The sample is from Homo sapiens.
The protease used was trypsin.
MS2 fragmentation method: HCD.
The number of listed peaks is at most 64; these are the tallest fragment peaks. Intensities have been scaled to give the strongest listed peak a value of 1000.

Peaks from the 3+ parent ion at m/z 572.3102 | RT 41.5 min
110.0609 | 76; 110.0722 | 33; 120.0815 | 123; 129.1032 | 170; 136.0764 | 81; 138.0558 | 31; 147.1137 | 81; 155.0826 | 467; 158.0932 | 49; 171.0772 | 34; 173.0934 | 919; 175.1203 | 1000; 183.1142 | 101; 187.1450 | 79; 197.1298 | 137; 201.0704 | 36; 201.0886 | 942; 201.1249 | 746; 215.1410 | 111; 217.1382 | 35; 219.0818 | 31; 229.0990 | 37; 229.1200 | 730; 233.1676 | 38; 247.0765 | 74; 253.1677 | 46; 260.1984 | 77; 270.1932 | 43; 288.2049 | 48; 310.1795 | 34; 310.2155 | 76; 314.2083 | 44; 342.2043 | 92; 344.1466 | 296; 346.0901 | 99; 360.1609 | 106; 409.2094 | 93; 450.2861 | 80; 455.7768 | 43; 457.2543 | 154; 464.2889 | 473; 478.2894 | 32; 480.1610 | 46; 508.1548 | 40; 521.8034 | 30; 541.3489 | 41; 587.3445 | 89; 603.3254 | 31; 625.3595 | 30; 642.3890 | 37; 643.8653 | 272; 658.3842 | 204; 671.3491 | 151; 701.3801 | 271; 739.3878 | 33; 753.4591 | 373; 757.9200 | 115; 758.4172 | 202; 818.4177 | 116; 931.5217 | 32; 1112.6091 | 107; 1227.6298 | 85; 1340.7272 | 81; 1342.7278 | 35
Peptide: AEIDMLDIRAHFKR (confidence 99%)
Monoisotopic mass: 1713.8985 Da; Precursor mass error: +6.0 ppm; Matched intensity: 64%; Bond coverage: 9 of 13; Protein match: Annexin A4 (ANXA4, P09525)
Peak identities:
| m/z | ion |
|---|---|
| 110.07 | immonium H |
| 120.08 | immonium F |
| 158.09 | y1-NH3 |
| 173.09 | a2 |
| 175.12 | y1 |
| 201.09 | b2 |
| 201.12 | int ID-CO |
| 219.08 | int DM-CO |
| 229.12 | int ID |
| 247.08 | int DM |
| 270.19 | int IR |
| 342.20 | int LDI |
| 360.16 | int IDM |
| 450.29 | y3 |
| 455.78 | y7-NH3++ |
| 464.29 | y7++ |
| 478.29 | int IRAH |
| 521.80 | y8++ |
| 587.34 | y4 |
| 643.87 | y10++ |
| 658.38 | y5 |
| 701.38 | y11++ |
| 757.92 | y12++ |
| 758.42 | y12++ iso1 |